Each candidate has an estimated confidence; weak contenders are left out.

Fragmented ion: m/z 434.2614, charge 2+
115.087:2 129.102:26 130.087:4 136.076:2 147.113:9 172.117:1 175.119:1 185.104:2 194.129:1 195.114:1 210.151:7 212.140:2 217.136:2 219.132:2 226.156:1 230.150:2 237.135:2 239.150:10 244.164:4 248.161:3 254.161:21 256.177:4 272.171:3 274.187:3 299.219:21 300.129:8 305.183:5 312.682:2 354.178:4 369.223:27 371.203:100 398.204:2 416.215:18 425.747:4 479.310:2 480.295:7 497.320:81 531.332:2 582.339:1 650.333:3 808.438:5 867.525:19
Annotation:
- 129.102: y(1)-18
- 130.087: y(1)-17
- 147.113: y(1)
- 226.156: y(2)-18
- 239.150: b(2)-17
- 244.164: y(2)
- 254.161: int(PR)
- 256.177: b(2)
- 312.682: b(5)(2+)
- 354.178: b(3)-17
- 371.203: b(3)
- 425.747: prec-17(2+)
- 479.310: y(4)-18
- 480.295: y(4)-17
- 497.320: y(4)
Candidates:
1. VRDPRPK, probability 98%
Monoisotopic mass: 866.5086 Da; Bonds covered: 4 of 6; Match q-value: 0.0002; From protein: Putative NAD(P)H nitroreductase YfkO (yfkO, O34475); Protein's organism: Bacillus subtilis; Measured neutral mass: 866.508 Da; Order taken from the database: V1-R2, P4-R5

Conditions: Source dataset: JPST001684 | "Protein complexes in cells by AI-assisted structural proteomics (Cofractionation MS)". This sample is of Bacillus subtilis subsp. subtilis str. 168 origin. Sample conditions: strain: 168. Digestion protease: trypsin. The instrument used was Q Exactive.